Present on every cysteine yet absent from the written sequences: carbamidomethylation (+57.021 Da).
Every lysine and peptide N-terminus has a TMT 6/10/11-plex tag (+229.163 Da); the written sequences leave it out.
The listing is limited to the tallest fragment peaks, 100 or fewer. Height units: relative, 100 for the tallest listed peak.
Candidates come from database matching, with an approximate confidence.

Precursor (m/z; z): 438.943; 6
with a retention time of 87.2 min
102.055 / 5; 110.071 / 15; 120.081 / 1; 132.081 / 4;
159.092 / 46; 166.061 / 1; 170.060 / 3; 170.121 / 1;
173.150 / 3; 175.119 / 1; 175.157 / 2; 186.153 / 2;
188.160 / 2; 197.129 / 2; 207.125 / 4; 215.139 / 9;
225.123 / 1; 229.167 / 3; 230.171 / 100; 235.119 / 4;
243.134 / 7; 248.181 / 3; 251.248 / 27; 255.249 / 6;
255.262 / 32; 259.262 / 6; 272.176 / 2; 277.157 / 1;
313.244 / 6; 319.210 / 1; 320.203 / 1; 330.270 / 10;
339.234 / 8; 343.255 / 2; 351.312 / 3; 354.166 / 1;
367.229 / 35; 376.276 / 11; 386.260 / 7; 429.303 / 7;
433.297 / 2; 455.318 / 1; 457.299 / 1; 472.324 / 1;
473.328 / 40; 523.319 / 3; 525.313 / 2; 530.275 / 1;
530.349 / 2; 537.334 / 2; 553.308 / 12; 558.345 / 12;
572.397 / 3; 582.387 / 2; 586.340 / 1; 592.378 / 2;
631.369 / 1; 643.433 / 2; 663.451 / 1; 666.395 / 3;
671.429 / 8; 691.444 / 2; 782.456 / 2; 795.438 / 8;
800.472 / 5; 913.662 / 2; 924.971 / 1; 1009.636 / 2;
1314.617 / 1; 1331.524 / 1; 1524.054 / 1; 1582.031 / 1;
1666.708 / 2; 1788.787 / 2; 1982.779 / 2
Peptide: HWLELEAKPHKVPK
Estimated confidence: high
Other possibilities: none
Mods: only the fixed ones
Molecular formula: C113[13C]16H206N26[15N]4O27
Calculated monoisotopic mass: 2627.6087 Da
Share of listed intensity explained: 61%
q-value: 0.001
Source protein: phosphoenolpyruvate carboxykinase (GTP) (MGAL_10B018446, A0A8B6CG53)
Location: 519-532
Precursor neutral mass: 2627.614 Da
Peaks accounted for:
  102.055 E immonium
  110.071 H immonium
  159.092 W immonium
  230.171 cleaved tag
  277.157 b2²⁺
  339.234 a1
  367.229 b1
  376.276 y1
  455.318 y2-H2O
  473.328 y2
  525.313 a2
  553.308 b2
  558.345 internal-EAK
  572.397 y3
  582.387 y6²⁺
  592.378 internal-KPH
  666.395 b3
  671.429 internal-LEAK
  691.444 internal-PHKV
  795.438 b4

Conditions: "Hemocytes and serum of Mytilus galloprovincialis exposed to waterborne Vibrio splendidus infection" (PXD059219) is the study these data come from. Organism: Mytilus galloprovincialis. Experimental condition: run type: fraction series; material: hemocytes; tmt mix: 5 control and 5 Vibrio splendidus infected pools; fraction: high pH fraction 8. The protein sample was treated with trypsin for digestion. The instrument used was LTQ Orbitrap Elite.